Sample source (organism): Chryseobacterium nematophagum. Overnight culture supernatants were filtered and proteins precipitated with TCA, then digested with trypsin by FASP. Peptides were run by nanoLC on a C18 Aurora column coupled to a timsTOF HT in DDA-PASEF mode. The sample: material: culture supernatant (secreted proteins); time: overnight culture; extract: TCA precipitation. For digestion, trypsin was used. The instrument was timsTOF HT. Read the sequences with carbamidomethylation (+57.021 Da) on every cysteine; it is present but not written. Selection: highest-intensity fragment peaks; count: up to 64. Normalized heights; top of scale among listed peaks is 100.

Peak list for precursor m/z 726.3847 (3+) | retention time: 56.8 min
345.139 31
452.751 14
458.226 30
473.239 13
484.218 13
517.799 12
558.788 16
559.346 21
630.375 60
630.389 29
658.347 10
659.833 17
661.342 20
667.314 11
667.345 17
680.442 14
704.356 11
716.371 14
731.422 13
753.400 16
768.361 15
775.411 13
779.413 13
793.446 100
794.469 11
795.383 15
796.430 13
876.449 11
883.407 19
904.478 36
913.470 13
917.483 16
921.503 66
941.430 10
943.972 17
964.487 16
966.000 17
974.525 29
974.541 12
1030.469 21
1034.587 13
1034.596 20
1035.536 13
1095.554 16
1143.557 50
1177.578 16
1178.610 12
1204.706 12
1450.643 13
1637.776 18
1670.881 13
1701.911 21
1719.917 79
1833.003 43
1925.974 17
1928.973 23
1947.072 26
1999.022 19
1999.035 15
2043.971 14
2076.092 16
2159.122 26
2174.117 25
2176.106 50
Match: TENLEEKEGLIQYALDLAK
How sure: 99%
Modified residues: none; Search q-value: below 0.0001; Species: Chryseobacterium nematophagum; Measured neutral mass: 2176.132 Da; Order taken from the database: E2-N3, K7-E8, L15-K19
Peak assignments:
345.139 → b3
458.226 → b4
517.799 → y9 2+
559.346 → y5
630.375 → y6
731.422 → y13 2+
793.446 → y7
904.478 → y8-NH3
921.503 → y8
1030.469 → b9
1034.587 → y9
1143.557 → b10
1204.706 → y11
1701.911 → y15-H2O
1719.917 → y15
1833.003 → y16
2076.092 → y18